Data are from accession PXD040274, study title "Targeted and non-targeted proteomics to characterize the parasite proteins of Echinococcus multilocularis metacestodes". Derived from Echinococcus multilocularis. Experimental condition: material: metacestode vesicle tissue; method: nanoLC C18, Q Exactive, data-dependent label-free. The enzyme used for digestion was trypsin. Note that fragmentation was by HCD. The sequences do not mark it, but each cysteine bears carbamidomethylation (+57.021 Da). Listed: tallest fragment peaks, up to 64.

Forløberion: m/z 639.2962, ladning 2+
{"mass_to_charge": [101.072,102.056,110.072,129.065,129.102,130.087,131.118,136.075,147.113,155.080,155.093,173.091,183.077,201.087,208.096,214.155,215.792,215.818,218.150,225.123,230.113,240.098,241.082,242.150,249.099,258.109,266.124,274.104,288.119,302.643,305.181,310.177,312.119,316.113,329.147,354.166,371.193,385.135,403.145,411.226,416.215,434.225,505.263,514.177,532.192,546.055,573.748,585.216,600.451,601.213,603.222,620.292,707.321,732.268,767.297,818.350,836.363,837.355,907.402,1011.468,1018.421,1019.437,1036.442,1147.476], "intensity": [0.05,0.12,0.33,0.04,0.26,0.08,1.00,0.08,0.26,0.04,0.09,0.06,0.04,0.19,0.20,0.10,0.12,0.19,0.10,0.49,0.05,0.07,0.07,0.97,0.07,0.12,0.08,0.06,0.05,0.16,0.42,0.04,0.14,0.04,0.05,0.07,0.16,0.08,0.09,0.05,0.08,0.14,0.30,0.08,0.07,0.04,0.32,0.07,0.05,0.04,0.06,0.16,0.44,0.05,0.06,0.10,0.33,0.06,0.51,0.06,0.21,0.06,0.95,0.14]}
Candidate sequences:
  LQEAESDAESAK - 99%
Molecular formula: C51H84N14O24 | Calculated mass: 1276.5783 Da | Error: -0.3 ppm | Matched intensity: 67% | Bonds covered: 10 of 11 | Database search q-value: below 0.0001 | Source protein: Myosin heavy chain (EmuJ_000920900, A0A068YE18) | Position in protein: 1382-1393 | Taxon: Echinococcus multilocularis | Observed mass: 1276.578 Da | Order taken from the database: L1-Q2
Peak identities: imm. Q at 101.072, imm. E at 102.056, y1-H2O at 129.102, y1-NH3 at 130.087, y1 at 147.113, int EA-CO at 173.091, int EA-H2O at 183.077, int EA at 201.087, a2 at 214.155, y2 at 218.150, b2-NH3 at 225.123, int QE-CO at 230.113, int QE-H2O at 240.098, b2 at 242.150, int QE at 258.109, int SDA at 274.104, int AES at 288.119, y3 at 305.181, int DAE at 316.113, int QEA at 329.147, y7^2 at 354.166, b3 at 371.193, int AESD at 403.145, y4-H2O at 416.215, y4 at 434.225, y5 at 505.263, y11-H2O^2 at 573.748, y6 at 620.292, y7 at 707.321, y8-H2O at 818.350, y8 at 836.363, y9 at 907.402, y10 at 1036.442, y11-NH3 at 1147.476